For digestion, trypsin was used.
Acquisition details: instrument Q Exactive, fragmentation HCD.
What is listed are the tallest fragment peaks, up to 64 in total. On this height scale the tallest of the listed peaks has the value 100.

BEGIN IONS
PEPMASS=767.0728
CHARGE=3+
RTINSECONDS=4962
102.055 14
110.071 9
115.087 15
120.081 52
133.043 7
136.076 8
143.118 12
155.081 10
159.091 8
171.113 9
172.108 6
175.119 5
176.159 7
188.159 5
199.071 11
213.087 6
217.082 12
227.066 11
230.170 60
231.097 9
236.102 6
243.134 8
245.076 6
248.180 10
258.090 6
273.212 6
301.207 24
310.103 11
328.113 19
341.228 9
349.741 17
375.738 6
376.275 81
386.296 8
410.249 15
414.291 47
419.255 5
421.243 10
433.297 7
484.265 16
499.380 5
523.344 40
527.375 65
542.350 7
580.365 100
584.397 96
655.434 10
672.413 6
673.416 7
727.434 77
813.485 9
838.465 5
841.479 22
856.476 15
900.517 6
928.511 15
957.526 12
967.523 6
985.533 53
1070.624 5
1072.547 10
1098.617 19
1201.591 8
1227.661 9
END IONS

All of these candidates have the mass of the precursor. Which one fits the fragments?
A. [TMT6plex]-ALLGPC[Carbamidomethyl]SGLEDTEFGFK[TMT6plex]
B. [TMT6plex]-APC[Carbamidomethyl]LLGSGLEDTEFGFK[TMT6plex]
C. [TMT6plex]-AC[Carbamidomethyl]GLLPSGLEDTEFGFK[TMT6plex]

Choice A ([TMT6plex]-ALLGPC[Carbamidomethyl]SGLEDTEFGFK[TMT6plex]). How many b and y ions does each candidate match? 17 for A, 14 for B and 14 for C.

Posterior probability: 99%
Peak annotations: 102.06 is immonium E, 120.08 is immonium F, 133.04 is immonium C(cam), 143.12 is internal-LG-CO, 155.08 is internal-GP, 171.11 is internal-LG, 199.07 is internal-DT-H2O, 213.09 is internal-TE-H2O, 217.08 is internal-DT, 227.07 is internal-ED-H2O, 230.17 is whole tag, 231.10 is internal-TE, 243.13 is internal-LE, 245.08 is internal-ED, 258.09 is internal-PC[Carbamidomethyl], 273.21 is a1, 301.21 is b1, 376.28 is y1, 386.30 is a2, 414.29 is b2, 499.38 is a3, 523.34 is y2, 527.38 is b3, 580.37 is y3, 584.40 is b4, 727.43 is y4, 813.49 is a6, 838.47 is y5-H2O, 841.48 is b6, 856.48 is y5, 900.52 is a7, 928.51 is b7, 957.53 is y6, 967.52 is b8-H2O, 985.53 is b8, 1070.62 is a9, 1072.55 is y7, 1098.62 is b9, 1201.59 is y8, 1227.66 is b10